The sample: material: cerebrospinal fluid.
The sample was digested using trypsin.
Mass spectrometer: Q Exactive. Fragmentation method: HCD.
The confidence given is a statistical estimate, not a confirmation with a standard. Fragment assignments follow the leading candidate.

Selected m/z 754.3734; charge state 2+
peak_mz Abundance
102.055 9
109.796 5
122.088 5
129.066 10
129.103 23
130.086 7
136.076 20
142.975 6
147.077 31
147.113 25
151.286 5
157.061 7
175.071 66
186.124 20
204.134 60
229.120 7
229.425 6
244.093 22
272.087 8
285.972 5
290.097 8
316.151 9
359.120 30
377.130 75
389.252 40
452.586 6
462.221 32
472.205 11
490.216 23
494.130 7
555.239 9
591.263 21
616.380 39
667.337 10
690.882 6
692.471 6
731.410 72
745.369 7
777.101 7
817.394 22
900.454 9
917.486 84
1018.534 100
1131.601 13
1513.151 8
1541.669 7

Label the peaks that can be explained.
147.113 = y1, 204.134 = y2, 389.252 = y3, 616.380 = y5, 731.410 = y6, 917.486 = y7, 1018.534 = y8, 667.337 = y11++, 175.071 = b2, 377.130 = b4, 490.216 = b5, 591.263 = b6, 129.103 = y1-H2O, 130.086 = y1-NH3, 186.124 = y2-H2O, 900.454 = y7-NH3, 157.061 = b2-H2O, 244.093 = b3-H2O, 359.120 = b4-H2O, 472.205 = b5-H2O, 147.077 = a2, 462.221 = a5, 745.369 = precursor-H2O++, 229.120 = internal DL, 272.087 = internal SSD-H2O, 290.097 = internal SSD, 316.151 = internal SDL

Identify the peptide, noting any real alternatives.
SSSDLTWDNLK[Carbamidomethyl]GK
Conf.: 90%